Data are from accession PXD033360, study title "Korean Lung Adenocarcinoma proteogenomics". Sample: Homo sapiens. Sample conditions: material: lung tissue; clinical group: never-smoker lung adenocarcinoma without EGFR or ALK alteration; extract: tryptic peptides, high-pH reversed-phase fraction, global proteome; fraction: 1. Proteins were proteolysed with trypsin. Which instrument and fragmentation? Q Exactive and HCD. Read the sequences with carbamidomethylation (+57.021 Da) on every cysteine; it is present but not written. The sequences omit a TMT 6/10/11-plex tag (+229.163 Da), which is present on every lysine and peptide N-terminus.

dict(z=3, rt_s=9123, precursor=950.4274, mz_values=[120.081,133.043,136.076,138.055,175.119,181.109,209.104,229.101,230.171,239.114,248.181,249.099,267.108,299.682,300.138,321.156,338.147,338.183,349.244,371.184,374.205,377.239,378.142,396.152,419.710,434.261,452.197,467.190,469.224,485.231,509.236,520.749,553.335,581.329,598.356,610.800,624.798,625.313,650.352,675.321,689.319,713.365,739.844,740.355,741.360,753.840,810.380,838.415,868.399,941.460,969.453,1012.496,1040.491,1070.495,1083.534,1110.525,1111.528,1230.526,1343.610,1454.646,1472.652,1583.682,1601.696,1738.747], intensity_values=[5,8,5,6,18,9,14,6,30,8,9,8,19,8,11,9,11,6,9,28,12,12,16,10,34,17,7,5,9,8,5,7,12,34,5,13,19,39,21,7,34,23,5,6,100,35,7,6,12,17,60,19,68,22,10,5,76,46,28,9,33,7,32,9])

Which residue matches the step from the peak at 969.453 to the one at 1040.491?
That is a gap of 71.038, so it matches alanine (A) (residue mass 71.037).

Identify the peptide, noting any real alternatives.
FGFCPMAAHEEICTTNEGVMYR
Reliability: secure, 99%
Runners-up: none in contention

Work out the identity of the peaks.
120.081 Imm-F, 133.043 Imm-C(cam), 136.076 Imm-Y, 175.119 y1, 181.109 int AH-CO, 209.104 int AH, 229.101 int PM, 230.171 tag ion, 239.114 int HE-CO, 249.099 int HE-H2O, 267.108 int HE, 300.138 int PMA, 321.156 y2-NH3, 338.147 int AHE, 338.183 y2, 349.244 a1, 377.239 b1, 378.142 int HEE-H2O, 396.152 int HEE, 434.261 b2, 452.197 y3-NH3, 467.190 int AHEE, 469.224 y3, 485.231 y8^2, 509.236 int HEEI, 553.335 a3, 581.329 b3, 624.798 b9^2, 625.313 y5, 689.319 b10^2, 713.365 a4, 741.360 b4, 753.840 b11^2, 810.380 b12^2, 838.415 b5, 868.399 y7, 941.460 a6, 969.453 b6, 1012.496 a7, 1040.491 b7, 1070.495 y9, 1083.534 a8, 1111.528 b8, 1230.526 y10, 1343.610 y11, 1454.646 y12-H2O, 1472.652 y12, 1583.682 y13-H2O, 1601.696 y13, 1738.747 y14

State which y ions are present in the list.
y1, y2, y3, y5, y7, y8, y9, y10, y11, y12, y13 and y14.

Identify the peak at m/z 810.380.
m/z 810.380 represents b12^2, namely the first 12 residues (FGFCPMAAHEEI), charge 2+.

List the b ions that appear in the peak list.
b1, b2, b3, b4, b5, b6, b7, b8, b9, b10, b11 and b12.